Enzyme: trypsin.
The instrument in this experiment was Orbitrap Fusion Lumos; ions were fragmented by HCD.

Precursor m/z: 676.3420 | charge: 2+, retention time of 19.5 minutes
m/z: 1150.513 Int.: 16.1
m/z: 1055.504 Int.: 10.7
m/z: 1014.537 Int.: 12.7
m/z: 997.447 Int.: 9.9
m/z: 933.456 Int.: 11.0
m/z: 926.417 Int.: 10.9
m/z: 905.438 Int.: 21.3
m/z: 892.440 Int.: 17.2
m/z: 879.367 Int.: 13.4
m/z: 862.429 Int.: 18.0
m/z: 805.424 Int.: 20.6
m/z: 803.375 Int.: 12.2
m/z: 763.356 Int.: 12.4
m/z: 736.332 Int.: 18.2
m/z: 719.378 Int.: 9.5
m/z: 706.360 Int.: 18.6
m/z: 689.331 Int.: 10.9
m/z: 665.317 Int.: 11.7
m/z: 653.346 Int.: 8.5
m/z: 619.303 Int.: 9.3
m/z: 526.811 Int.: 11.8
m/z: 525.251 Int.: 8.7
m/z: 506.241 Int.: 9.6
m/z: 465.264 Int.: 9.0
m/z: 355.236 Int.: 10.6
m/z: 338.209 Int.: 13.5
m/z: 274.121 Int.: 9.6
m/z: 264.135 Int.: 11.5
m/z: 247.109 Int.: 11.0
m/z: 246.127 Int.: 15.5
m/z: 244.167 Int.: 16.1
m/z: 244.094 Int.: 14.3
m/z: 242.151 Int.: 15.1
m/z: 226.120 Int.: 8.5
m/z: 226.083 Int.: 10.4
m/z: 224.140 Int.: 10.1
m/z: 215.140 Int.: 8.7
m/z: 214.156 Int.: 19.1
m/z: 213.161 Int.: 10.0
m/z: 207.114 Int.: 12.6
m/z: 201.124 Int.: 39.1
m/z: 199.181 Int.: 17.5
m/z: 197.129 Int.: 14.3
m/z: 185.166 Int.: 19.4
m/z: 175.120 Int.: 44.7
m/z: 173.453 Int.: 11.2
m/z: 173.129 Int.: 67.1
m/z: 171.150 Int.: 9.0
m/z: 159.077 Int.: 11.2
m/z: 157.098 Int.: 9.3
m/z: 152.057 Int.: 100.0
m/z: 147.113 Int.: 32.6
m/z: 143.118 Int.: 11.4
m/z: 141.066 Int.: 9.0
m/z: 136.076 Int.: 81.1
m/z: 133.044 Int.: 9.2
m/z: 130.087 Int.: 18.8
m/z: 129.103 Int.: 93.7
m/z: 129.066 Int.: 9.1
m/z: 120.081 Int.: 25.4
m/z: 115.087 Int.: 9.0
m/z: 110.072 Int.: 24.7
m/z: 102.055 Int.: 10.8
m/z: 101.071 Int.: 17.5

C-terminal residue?
Arginine, written R.

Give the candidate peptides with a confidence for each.
QLLAYQNQAM[Oxidation]R
Chance of being right: 0.98
Not ruled out: none in contention

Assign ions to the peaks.
136.076: immonium Y, 175.120: y1, 214.156: a2, 101.071: a1, 242.151: b2, 338.209: b3-NH3, 763.356: y6, 933.456: y8-CH4SO, 926.417: y7, 355.236: b3, 224.140: b2-H2O, 997.447: y8

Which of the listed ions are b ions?
b2 and b3.